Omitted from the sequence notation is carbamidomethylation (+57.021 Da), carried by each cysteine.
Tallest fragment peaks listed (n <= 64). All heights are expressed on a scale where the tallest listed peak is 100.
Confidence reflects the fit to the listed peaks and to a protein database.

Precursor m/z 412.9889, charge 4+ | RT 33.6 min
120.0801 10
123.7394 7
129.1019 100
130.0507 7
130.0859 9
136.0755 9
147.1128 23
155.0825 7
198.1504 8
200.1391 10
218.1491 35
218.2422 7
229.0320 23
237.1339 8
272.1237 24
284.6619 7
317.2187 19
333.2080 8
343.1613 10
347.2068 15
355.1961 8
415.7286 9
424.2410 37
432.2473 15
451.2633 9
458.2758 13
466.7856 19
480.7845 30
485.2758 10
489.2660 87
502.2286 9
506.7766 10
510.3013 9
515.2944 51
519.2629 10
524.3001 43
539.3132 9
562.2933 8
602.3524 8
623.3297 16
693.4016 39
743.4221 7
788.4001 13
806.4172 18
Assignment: KIKGEHPGLSIGDVAK 99%
Modified residues: none
Formula: C73H125N21O22
Matched intensity: 71%
Explained peaks: {"y1-H2O": 129.1019, "y1-NH3": 130.0859, "y1": 147.1128, "internal PG": 155.0825, "y2-H2O": 200.1391, "y2": 218.1491, "internal GDV": 272.1237, "y3": 317.2187, "internal GDVA": 343.1613, "b6++": 347.2068, "internal PGLS": 355.1961, "b8-NH3++": 415.7286, "b8++": 424.2410, "y4": 432.2473, "b9++": 480.7845, "y5": 489.2660, "b10-H2O++": 515.2944, "b10++": 524.3001, "b5-NH3": 539.3132, "y6": 602.3524, "b6": 693.4016}

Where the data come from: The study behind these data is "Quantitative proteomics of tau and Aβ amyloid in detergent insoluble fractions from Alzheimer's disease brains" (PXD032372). Organism: Homo sapiens. The sample: material: frontal cortex; clinical group: Alzheimer's disease. Digestion: Lys-N. Mass spectrometer Orbitrap Eclipse, fragmentation HCD.